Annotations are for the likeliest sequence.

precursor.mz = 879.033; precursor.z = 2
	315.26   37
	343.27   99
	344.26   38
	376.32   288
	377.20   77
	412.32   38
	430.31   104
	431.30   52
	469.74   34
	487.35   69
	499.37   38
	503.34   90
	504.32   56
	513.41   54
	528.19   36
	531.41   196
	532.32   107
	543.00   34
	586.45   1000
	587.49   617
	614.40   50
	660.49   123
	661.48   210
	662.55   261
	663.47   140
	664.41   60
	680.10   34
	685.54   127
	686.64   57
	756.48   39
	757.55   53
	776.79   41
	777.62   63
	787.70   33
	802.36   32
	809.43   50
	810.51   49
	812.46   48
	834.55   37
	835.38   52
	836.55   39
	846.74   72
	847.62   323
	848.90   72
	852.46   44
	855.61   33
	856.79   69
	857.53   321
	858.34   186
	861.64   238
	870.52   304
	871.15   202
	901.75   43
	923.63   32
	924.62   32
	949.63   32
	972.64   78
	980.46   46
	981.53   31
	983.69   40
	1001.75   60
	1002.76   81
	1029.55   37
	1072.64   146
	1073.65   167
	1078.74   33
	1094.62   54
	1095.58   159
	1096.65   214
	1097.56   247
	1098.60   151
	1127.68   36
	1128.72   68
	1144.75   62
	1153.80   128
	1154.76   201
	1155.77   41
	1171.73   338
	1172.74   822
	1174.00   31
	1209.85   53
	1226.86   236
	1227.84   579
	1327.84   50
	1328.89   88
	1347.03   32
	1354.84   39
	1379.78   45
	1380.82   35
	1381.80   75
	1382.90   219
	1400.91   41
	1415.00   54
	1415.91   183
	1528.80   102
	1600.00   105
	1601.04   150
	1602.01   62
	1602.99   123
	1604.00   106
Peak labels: y1+ (376.32) | y3+ (586.45) | y4+ (685.54) | y7+ (1001.75) | y9+ (1226.86) | y10+ (1327.84) | y11+ (1415.00) | b1+ (343.27) | b2+ (430.31) | b3+ (531.41) | b5+ (756.48) | b6+ (857.53) | b8+ (1072.64) | b9+ (1171.73) | b11+ (1381.80) | y7-H2O+ (983.69) | y9-NH3+ (1209.85) | b2-H2O+ (412.32) | b3-H2O+ (513.41) | b9-NH3+ (1154.76) | a1+ (315.26) | a3+ (503.34) | precursor-H2O++ (870.52) | y1+ iso1 (377.20) | y4+ iso1 (686.64) | b6+ iso1 (858.34) | b9-NH3+ iso1 (1155.77)
ID: (+229.16)-ISTPQTNTVPIK(+229.16)
P(correct): 0.99
Mods: a TMT 6/10/11-plex tag on the N-terminus and a TMT 6/10/11-plex tag on K12
Molecular formula: C73[13C]8H139N17[15N]2O23
Matched intensity: 35%
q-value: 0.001
Organism: Homo sapiens
Observed mass: 1756.051 Da

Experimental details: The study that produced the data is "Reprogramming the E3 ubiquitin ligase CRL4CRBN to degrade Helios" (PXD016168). This one is from Homo sapiens. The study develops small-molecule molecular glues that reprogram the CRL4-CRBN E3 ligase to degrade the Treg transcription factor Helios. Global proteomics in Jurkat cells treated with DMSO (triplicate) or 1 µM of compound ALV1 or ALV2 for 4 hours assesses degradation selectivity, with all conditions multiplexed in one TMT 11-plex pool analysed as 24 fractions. Recorded for this sample: run type: fraction series; strain: Jurkat; material: cells; health: T-cell acute lymphoblastic leukemia cell line; time: 4 hours; tmt channels: vehicle (DMSO) x3, ALV1 1 µM, ALV2 1 µM; fraction: 18. Digestion enzyme: trypsin. Spectra were acquired by CID fragmentation; the instrument was Orbitrap Fusion Lumos. MS2 resolution: low (0.5 m/z tolerance).